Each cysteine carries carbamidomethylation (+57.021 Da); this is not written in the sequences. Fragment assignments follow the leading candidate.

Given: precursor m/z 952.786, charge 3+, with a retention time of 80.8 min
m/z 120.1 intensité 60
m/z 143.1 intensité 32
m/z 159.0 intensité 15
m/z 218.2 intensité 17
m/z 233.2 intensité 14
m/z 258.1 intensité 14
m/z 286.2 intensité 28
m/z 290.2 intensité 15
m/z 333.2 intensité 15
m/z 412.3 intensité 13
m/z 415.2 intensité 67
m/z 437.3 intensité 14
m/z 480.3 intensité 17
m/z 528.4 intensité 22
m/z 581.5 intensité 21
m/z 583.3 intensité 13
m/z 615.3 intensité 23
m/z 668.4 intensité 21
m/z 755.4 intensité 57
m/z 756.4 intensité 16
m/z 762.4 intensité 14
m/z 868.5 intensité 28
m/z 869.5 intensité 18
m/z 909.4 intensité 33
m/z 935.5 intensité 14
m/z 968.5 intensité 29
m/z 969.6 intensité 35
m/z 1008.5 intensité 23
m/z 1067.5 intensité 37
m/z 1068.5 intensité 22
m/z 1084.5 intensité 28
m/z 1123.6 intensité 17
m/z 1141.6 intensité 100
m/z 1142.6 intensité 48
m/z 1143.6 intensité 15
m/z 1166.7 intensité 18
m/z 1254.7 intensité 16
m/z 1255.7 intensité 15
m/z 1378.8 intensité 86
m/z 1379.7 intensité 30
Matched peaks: {"218.2": "y2 +AK", "333.2": "y3 +D", "480.3": "y4 +F", "581.5": "y5 +T", "668.4": "y6 +S", "755.4": "y7 +S", "868.5": "y8 +I", "969.6": "y9 +T", "1084.5": "y10 +D", "1141.6": "y11 +G", "1254.7": "y12 +I", "968.5": "b8", "1067.5": "b9 +V", "1166.7": "b10 +V", "1123.6": "y11-H2O", "935.5": "b17-H2O^2", "233.2": "a2", "290.2": "a3", "120.1": "imm. F", "756.4": "y7 M+1", "869.5": "y8 M+1", "1068.5": "b9 M+1", "1142.6": "y11 M+1", "1255.7": "y12 M+1"}
Best match: FLGYTEEQVVSSDFIGDTISSTFDAK
Chance of being right: 99%
Alternatives: nothing close
Modified residues: none
Molecular formula: C128H190N28O46
Calculated monoisotopic mass: 2855.3389 Da
Source protein: Glyceraldehyde-3-phosphate dehydrogenase (A0A913WWP2)
Position in protein: 273-298
Measured neutral mass: 2855.336 Da
Order not fixed by the main ion series: F1-Q8, S11-F14, A25-K26

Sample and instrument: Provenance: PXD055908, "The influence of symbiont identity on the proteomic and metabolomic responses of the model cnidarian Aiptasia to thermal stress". The sample comes from Exaiptasia diaphana. The sample: material: host tissue fraction (symbionts removed). The protein sample was treated with trypsin for digestion. Precursors were fragmented using HCD; instrument: Orbitrap Fusion Lumos. Fragment masses are of low resolution, good to about 0.5 m/z.